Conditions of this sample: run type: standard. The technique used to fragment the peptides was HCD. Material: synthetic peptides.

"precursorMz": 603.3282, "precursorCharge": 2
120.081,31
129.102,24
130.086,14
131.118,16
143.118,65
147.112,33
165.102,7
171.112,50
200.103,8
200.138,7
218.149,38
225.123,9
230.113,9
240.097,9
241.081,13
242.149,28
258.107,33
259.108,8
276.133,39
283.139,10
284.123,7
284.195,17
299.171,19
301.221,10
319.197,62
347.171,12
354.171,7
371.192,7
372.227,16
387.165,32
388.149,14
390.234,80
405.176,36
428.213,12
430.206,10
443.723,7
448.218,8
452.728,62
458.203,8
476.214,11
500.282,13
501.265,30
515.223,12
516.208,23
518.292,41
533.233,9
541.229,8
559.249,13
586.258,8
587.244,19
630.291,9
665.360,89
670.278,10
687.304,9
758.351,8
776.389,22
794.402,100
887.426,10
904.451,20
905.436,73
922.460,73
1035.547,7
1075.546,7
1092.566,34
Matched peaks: [(147.112, "y1 +K"), (218.149, "y2 +A"), (319.197, "y3 +T"), (390.234, "y4 +A"), (518.292, "y5 +Q"), (665.360, "y6 +F"), (794.402, "y7 +E"), (922.460, "y8 +Q"), (1035.547, "y9 +I"), (1092.566, "y10 +G"), (171.112, "b2 +LG"), (284.195, "b3 +I"), (129.102, "y1-18"), (130.086, "y1-17"), (200.138, "y2-18"), (372.227, "y4-18"), (500.282, "y5-18"), (501.265, "y5-17"), (776.389, "y7-18"), (904.451, "y8-18"), (905.436, "y8-17"), (452.728, "y8-18^2"), (1075.546, "y10-17"), (143.118, "a2"), (200.103, "internal QA"), (230.113, "internal QE-28"), (240.097, "internal QE-18"), (242.149, "internal IQ"), (258.107, "internal QE"), (276.133, "internal FQ"), (299.171, "internal GIQ"), (347.171, "internal FQA"), (371.192, "internal IQE"), (387.165, "internal QEF-18"), (405.176, "internal QEF"), (428.213, "internal GIQE"), (448.218, "internal FQAT"), (476.214, "internal EFQA"), (533.233, "internal QEFQ"), (120.081, "F immonium")]
Best match: LGIQEFQATAK (almost certain)
Formula: C54H88N14O17
Explained intensity: 83%
Cleavages seen: 10 of 10
Neutral mass: 1204.642 Da